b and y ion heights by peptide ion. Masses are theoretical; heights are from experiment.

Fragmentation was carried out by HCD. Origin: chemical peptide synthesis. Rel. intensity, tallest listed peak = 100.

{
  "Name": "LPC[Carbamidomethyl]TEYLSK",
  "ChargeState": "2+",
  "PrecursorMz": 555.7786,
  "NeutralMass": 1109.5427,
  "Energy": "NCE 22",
  "masses": [147.113,211.144,234.145,371.175,450.710,499.237,510.292,740.383,900.413,997.466],
  "heights": [2,6,3,2,11,100,2,2,7,3],
  "label": ["y1","b2","y2","b3","y7^2","y8^2","y4","y6","y7","y8"]
}

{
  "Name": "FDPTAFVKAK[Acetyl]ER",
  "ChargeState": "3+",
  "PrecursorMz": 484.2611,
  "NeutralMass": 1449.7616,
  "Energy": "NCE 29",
  "masses": [175.119,263.103,304.162,337.203,386.737,460.272,474.267,495.790,545.304,546.314,594.840,652.354,673.399,772.468,919.536,990.573,1091.621],
  "heights": [8,18,1,4,5,11,3,23,16,37,100,14,17,11,8,5,2],
  "label": ["y1","b2","y2","y5^2","y6^2","y7^2","y3","y8^2","y4","y9^2","y10^2","y11^2","y5","y6","y7","y8","y9"]
}

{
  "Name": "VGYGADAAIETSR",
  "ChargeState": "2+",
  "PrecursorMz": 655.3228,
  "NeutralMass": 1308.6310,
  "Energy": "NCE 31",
  "masses": [157.097,175.119,262.151,320.160,363.199,377.182,448.219,492.241,563.246,577.278,605.325,605.789,676.362,705.320,747.400,818.404,862.427,933.464,990.485,1153.548,1210.570],
  "heights": [9,8,6,8,19,7,4,37,4,12,45,2,58,3,60,2,76,36,100,11,23],
  "label": ["b2","y1","y2","b3","y3","b4","b5","y4","b6","y11^2","y5","y12^2","y6","b8","y7","b9","y8","y9","y10","y11","y12"]
}

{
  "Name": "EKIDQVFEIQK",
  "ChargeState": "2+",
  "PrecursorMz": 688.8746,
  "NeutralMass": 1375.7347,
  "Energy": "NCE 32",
  "masses": [147.113,258.145,275.171,371.229,388.255,486.256,517.298,624.353,664.366,713.383,763.435,891.493,989.494,1006.520,1102.578,1119.604],
  "heights": [90,100,47,55,49,24,51,12,80,12,39,35,39,92,12,84],
  "label": ["y1","b2","y2","b3","y3","b4","y4","y10^2","y5","b6","y6","y7","b8","y8","b9","y9"]
}

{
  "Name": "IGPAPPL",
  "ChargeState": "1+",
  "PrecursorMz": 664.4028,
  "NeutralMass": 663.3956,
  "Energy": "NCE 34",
  "masses": [229.155,268.166,326.207,339.203,436.255,494.297,551.319],
  "heights": [17,7,100,3,5,3,2],
  "label": ["y2","b3","y3","b4","b5","y5","y6"]
}

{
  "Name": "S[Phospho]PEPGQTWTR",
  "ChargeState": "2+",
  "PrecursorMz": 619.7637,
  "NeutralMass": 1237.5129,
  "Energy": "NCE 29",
  "masses": [175.119,265.058,276.167,394.101,423.217,462.246,536.265,563.294,691.352,748.374,845.426,974.469],
  "heights": [5,10,3,15,31,3,2,6,2,7,100,5],
  "label": ["y1","b2","y2","b3","y7^2","y3","y9^2","y4","y5","y6","y7","y8"]
}

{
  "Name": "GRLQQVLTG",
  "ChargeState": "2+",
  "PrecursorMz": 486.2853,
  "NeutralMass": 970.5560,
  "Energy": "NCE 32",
  "masses": [177.087,214.130,228.140,290.171,292.169,327.214,341.703,389.239,398.245,448.769,455.272,583.331,682.399,795.484],
  "heights": [65,3,7,4,22,3,11,4,5,9,21,77,100,69],
  "label": ["y2","b2","b4^2","y3","b5^2","b3","b6^2","y4","b7^2","b8^2","b4","b5","b6","b7"]
}

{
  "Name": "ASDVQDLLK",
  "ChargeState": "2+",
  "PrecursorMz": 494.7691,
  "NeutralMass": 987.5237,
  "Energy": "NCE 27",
  "masses": [147.113,159.076,260.197,274.103,358.221,373.172,373.281,415.735,459.251,488.308,616.366,715.435,830.462,917.494],
  "heights": [15,40,8,21,4,4,8,2,12,15,54,44,100,31],
  "label": ["y1","b2","y2","b3","y6^2","b4","y3","y7^2","y8^2","y4","y5","y6","y7","y8"]
}